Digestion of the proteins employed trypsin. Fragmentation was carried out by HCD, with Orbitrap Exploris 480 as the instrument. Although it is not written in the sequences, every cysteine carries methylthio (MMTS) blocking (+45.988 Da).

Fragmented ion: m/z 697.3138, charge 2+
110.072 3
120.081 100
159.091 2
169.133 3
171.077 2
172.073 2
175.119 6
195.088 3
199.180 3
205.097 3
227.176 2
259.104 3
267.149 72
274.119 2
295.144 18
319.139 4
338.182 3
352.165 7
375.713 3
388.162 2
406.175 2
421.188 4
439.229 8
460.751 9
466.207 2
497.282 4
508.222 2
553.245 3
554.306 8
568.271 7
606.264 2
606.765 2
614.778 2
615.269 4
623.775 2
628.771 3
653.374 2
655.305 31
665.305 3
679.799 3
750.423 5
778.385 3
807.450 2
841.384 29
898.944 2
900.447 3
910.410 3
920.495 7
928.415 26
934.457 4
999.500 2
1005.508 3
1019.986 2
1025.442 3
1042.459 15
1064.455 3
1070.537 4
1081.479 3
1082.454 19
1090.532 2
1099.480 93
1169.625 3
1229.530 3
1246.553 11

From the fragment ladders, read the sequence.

Taking the precursor at m/z 697.3138 with its charge of 2+, we get a neutral mass of 1392.613 Da.

Beginning at water plus a proton (19.018), read the y ions from the C-terminus:
y1 175.119: +156.101 = R
y2 338.182: +163.063 = Y
y3 439.229: +101.047 = T
y4 568.271: +129.042 = E
y5 655.305: +87.034 = S
y6 841.384: +186.079 = W
y7 928.415: +87.031 = S
y8 1042.459: +114.044 = N
y9 1099.480: +57.021 = G
y10 1246.553: +147.073 = F
Final y -> MH+: 147.07 = F

b ladder (N-terminus first), start = proton (1.007):
b2 295.144: +294.137 = tentatively F + F
b3 352.165: +57.021 = G
b4 466.207: +114.042 = N
b5 553.245: +87.038 = S

The matched peptide reads FFGNSWSETYR and has a calculated mass of 1392.610 Da.

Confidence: 0.99
Explained peaks: {"Imm-F": 120.081, "y9": 1099.480, "a2": 267.149, "y5": 655.305, "y6": 841.384, "y7": 928.415, "y9-NH3": 1082.454, "b2": 295.144, "y8": 1042.459, "y10": 1246.553, "y3": 439.229, "b3": 352.165, "y4": 568.271, "y1": 175.119, "FGN internal": 319.139, "y10-NH3²⁺": 615.269, "FG internal": 205.097, "y10-NH3": 1229.530, "y2": 338.182, "GNS internal": 259.104, "y7-H2O": 910.410, "b5": 553.245, "Imm-W": 159.091, "y10-H2O²⁺": 614.778, "NSW internal": 388.162, "y10²⁺": 623.775, "b4": 466.207, "GN internal": 172.073, "FGNS internal": 406.175, "SW internal": 274.119}